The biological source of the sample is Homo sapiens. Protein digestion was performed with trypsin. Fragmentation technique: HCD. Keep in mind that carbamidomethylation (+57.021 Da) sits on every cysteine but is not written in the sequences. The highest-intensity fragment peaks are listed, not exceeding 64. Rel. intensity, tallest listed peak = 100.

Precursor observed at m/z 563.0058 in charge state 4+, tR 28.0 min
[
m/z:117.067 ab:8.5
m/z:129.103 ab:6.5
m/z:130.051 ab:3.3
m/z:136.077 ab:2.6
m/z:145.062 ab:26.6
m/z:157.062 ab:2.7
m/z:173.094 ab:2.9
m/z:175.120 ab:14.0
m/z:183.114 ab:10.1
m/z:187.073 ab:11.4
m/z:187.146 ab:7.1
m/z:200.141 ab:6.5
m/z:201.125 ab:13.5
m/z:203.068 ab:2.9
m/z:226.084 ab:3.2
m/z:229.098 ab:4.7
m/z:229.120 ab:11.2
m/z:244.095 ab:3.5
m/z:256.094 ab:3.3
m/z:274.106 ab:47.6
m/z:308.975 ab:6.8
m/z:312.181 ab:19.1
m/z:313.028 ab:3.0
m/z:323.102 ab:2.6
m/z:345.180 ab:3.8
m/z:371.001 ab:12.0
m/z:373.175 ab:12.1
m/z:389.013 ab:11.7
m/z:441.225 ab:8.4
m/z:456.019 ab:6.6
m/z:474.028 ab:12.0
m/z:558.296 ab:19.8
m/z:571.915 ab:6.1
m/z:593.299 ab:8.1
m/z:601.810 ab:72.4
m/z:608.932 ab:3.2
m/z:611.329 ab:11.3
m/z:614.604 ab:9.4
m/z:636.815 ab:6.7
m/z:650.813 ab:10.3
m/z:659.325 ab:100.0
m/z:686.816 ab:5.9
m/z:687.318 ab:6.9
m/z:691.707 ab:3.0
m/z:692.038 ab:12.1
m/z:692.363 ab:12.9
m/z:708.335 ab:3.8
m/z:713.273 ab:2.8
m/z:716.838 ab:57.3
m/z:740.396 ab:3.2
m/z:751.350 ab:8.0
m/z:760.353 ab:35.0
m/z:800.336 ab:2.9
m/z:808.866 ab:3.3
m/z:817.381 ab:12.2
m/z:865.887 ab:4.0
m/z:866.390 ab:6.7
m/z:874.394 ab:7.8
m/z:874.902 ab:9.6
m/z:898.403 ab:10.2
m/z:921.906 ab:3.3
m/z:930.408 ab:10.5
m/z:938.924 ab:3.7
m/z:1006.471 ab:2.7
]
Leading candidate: SGEVENNSDN[Deamidated]SGRYQGLEHR (confidence 99%)
Modified residues: deamidation on N10
Monoisotopic mass: 2247.9741 Da
Cleavages seen: 14 of 19
Protein match: Tumor necrosis factor receptor superfamily member 13B (TNFRSF13B, O14836)
Residues: 123-142
Observed mass: 2247.994 Da
Order not fixed by the main ion series: S1-G2, G12-Q15, G16-L17
What each peak is: 117.067 = a2+ | 136.077 = imm Y | 145.062 = b2+ | 175.120 = y1+ | 187.073 = int. GE | 201.125 = int. EV-CO | 203.068 = int. SD | 226.084 = int. EN-H2O | 229.120 = int. EV | 244.095 = int. EN | 256.094 = b3-H2O+ | 274.106 = b3+ | 312.181 = y2+ | 345.180 = a4+ | 373.175 = b4+ | 441.225 = y3+ | 558.296 = y9++ | 593.299 = y10-NH3++ | 601.810 = y10++ | 611.329 = y5+ | 650.813 = y11-NH3++ | 659.325 = y11++ | 713.273 = b7-NH3+ | 716.838 = y12++ | 751.350 = y13-H2O++ | 760.353 = y13++ | 808.866 = y14-NH3++ | 817.381 = y14++ | 865.887 = y15-NH3++ | 866.390 = y15-NH3++ M+1 | 874.394 = y15++ | 874.902 = y15++ M+1 | 930.408 = y16-NH3++ | 938.924 = y16++